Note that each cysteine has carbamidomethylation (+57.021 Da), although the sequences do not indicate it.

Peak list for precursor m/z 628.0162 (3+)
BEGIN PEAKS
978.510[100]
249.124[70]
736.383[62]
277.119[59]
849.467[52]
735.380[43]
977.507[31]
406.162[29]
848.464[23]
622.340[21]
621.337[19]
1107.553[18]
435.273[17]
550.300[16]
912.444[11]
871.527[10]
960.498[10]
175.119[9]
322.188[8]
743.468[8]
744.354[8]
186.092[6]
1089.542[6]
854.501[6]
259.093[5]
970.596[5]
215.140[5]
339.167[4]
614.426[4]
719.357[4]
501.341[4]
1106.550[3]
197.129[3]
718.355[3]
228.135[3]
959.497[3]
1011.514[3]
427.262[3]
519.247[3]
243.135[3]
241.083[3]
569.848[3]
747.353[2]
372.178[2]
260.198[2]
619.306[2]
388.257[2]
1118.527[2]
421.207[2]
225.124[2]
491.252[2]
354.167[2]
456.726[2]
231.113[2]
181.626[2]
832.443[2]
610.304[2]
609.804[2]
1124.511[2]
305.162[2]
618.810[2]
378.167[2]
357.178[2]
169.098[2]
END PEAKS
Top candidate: ASKDQVDPAVQELLQLK (confidence 90%)
Elemental formula: C82H140N22O28; Precursor mass error: +3.2 ppm; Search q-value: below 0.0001
Peak annotations:
BEGIN PEAKS
978.510[100] [?]
249.124[70] [?]
736.383[62] [?]
277.119[59] [?]
849.467[52] [?]
735.380[43] [?]
977.507[31] [?]
406.162[29] [?]
848.464[23] [?]
622.340[21] [parent-NH3+++]
621.337[19] [?]
1107.553[18] [?]
435.273[17] [?]
550.300[16] [?]
912.444[11] [b(9)+]
871.527[10] [y(7)+]
960.498[10] [?]
175.119[9] [?]
322.188[8] [?]
743.468[8] [y(6)+]
744.354[8] [b(7)+]
186.092[6] [?]
1089.542[6] [?]
854.501[6] [y(7)-NH3+]
259.093[5] [?]
970.596[5] [y(8)+]
215.140[5] [?]
339.167[4] [?]
614.426[4] [y(5)+]
719.357[4] [?]
501.341[4] [y(4)+]
1106.550[3] [?]
197.129[3] [?]
718.355[3] [?]
228.135[3] [?]
959.497[3] [?]
1011.514[3] [b(10)+]
427.262[3] [y(7)-H2O++]
519.247[3] [?]
243.135[3] [?]
241.083[3] [?]
569.848[3] [y(10)++]
747.353[2] [?]
372.178[2] [?]
260.198[2] [y(2)+]
619.306[2] [?]
388.257[2] [y(3)+]
1118.527[2] [?]
421.207[2] [b(8)++]
225.124[2] [?]
491.252[2] [?]
354.167[2] [?]
456.726[2] [b(9)++]
231.113[2] [?]
181.626[2] [?]
832.443[2] [?]
610.304[2] [?]
609.804[2] [?]
1124.511[2] [?]
305.162[2] [?]
618.810[2] [?]
378.167[2] [?]
357.178[2] [?]
169.098[2] [?]
END PEAKS
Probable second peptide in the scan: FEELNADLFR (2+), giving 175.119 -> y(1)+; 277.119 -> b(2)+; 322.188 -> y(2)+; 406.162 -> b(3)+; 435.273 -> y(3)+; 519.247 -> b(4)+; 550.300 -> y(4)+; 621.337 -> y(5)+; 735.380 -> y(6)+; 848.464 -> y(7)+; 977.507 -> y(8)+; 1106.550 -> y(9)+

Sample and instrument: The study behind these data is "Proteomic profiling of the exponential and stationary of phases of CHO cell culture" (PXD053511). Species: Cricetulus griseus. Cells treated briefly with cycloheximide, pelleted, RIPA lysis with sonication, semi-automated SP3 tryptic digestion; nano-LC C18 (50 cm PepMap) 140 min gradient, Orbitrap Eclipse positive-mode DDA with HCD, Orbitrap MS2. Conditions of this sample: strain: CHO-K1GS (non-antibody producing); material: cell pellet; medium: CD FortiCHO with 4 mM L-glutamine; treatment: cycloheximide before harvest; dose: 100 µg/ml for 5 min; time: 96 h (exponential phase). Protease: trypsin. Fragmentation was carried out by HCD, with Orbitrap Eclipse as the instrument.